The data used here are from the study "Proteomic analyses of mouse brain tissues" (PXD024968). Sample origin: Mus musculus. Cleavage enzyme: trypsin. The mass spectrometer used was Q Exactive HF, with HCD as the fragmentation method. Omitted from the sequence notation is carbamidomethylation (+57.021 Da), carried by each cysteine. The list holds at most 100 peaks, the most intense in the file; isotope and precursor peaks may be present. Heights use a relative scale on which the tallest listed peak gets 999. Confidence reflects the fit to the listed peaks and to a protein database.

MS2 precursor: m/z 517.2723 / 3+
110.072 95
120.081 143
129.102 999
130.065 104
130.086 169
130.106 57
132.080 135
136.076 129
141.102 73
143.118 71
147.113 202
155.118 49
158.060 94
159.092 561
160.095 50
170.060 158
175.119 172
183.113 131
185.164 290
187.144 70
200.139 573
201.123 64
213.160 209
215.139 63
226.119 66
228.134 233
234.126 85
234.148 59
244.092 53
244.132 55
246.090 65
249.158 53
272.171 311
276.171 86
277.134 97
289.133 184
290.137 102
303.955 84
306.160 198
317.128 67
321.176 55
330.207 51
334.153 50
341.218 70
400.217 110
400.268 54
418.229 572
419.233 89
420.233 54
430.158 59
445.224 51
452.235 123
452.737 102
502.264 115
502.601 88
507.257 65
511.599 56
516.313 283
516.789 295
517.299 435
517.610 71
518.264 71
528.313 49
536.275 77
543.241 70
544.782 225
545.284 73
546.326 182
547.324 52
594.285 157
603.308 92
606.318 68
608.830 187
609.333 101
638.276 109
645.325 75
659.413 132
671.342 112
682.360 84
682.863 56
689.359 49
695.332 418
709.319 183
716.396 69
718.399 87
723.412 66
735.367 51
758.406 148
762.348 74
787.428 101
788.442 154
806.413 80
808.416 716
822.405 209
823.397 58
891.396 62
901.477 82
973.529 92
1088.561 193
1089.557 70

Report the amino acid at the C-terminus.
It is lysine (K).

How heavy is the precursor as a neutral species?
Neutral mass = 3 × (m/z − 1.00728) = 1548.795 Da.

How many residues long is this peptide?
Residues: 13.

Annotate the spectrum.
147.113 = y1, 234.148 = y2, 321.176 = y3, 418.229 = y4, 546.326 = y5, 659.413 = y6, 330.207 = y6++, 788.442 = y7, 973.529 = y9, 1088.561 = y10, 544.782 = y10++, 608.830 = y11++, 682.360 = y12++, 334.153 = b2, 762.348 = b6, 891.396 = b7, 129.102 = y1-H2O, 130.086 = y1-NH3, 400.217 = y4-H2O, 528.313 = y5-H2O, 536.275 = y10-NH3++, 445.224 = b3-NH3, 606.318 = b10-H2O++, 306.160 = a2, 511.599 = prec-NH3+++, 430.158 = int. N[+0.9840]GQE, 120.081 = imm(F), 159.092 = imm(W), 130.106 = y1-H2O 13C, 160.095 = imm(W) 13C, 419.233 = y4 13C, 420.233 = y4 13C2, 545.284 = y10++ 13C, 609.333 = y11++ 13C, 682.863 = y12++ 13C, 1089.557 = y10 13C

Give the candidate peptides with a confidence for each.
WFKN[+0.9840]GQEIKPSSK (98%)

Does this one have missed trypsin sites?
Yes, 1: after K3.

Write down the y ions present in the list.
y1, y2, y3, y4, y5, y6, y7, y9, y10, y11 and y12.

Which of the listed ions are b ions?
b2, b6 and b7.

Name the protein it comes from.
Myosin-binding protein C, fast-type (Mybpc2, Q5XKE0), residues 284 to 296.